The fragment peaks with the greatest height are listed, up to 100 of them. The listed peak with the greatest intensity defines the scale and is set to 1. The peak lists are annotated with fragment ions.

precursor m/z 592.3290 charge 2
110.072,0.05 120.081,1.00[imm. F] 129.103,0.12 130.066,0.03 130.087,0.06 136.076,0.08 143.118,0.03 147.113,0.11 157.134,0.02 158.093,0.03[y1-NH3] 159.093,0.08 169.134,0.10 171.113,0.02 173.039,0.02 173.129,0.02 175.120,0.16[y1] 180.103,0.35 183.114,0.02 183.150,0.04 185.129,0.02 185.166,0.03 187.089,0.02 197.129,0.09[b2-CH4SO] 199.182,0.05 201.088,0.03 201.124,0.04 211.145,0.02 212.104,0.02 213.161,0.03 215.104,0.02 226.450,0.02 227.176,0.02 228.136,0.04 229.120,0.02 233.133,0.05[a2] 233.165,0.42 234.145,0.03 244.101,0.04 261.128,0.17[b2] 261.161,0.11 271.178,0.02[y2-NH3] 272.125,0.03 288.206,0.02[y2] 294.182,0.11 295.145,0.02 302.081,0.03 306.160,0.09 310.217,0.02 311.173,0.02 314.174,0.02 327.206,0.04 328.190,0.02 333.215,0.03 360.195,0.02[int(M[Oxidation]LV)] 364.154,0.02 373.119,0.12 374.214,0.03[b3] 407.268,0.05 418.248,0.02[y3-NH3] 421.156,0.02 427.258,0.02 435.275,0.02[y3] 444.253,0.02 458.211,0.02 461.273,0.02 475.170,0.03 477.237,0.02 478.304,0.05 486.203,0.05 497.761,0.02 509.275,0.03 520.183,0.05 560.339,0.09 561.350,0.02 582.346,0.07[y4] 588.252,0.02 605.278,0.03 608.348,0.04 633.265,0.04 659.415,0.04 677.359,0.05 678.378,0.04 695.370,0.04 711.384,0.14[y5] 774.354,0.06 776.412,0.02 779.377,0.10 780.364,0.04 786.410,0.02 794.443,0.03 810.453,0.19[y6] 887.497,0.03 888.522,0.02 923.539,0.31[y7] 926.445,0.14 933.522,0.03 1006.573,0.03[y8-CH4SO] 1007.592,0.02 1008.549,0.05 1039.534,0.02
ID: LM[Oxidation]LVEFFLR
Confidence in the match: confident, 99%
Chemical formula: C57H90N12O13S; Calculated mass: 1182.6471 Da; Mass error: -3.1 ppm; Explained intensity: 37%; Backbone bonds with an ion: 7 of 8; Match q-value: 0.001; Residues whose order the peaks leave open: L1-M2

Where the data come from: Cleaved with trypsin. Frag. method: HCD.